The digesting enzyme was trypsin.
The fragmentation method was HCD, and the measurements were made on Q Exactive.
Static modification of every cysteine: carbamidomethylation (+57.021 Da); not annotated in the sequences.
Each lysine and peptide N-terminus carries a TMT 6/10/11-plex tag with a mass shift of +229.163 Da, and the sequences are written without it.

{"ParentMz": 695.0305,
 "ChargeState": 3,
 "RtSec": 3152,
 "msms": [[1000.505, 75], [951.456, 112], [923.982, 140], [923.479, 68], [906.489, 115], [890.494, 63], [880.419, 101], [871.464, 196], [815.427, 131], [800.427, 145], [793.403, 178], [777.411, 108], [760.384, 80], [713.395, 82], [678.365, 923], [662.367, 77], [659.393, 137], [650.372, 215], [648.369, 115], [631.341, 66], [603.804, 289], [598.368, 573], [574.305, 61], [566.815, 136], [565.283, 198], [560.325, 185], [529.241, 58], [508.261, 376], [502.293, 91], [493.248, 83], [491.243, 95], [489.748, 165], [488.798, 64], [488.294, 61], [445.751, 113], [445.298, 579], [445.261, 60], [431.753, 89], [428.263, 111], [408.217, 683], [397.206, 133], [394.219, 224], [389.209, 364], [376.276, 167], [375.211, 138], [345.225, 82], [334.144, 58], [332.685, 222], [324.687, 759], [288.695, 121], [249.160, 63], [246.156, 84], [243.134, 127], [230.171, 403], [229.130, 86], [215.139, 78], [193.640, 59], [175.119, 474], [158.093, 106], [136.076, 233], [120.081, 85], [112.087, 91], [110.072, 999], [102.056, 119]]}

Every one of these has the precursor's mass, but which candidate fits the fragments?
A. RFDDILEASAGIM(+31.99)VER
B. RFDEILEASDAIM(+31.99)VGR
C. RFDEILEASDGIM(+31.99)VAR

The peptide is RFDEILEASDGIM(+31.99)VAR (C). b and y ions with a match: 4 for A, 14 for B and 16 for C.

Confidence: 85%
Peak assignments: 102.056 E immonium, 112.087 R-NH3 immonium, 120.081 F immonium, 158.093 y1-NH3, 175.119 y1, 193.640 b1²⁺, 229.130 y2-NH3, 230.171 cleaved tag, 246.156 y2, 324.687 b3²⁺, 334.144 internal GIM(+31.99), 345.225 y3, 389.209 b4²⁺, 445.751 b5²⁺, 502.293 b6²⁺, 508.261 y4, 566.815 b7²⁺, 631.341 b3-NH3, 648.369 b3, 678.365 y6, 760.384 b4-NH3, 777.411 b4, 880.419 y8, 890.494 b5, 951.456 y9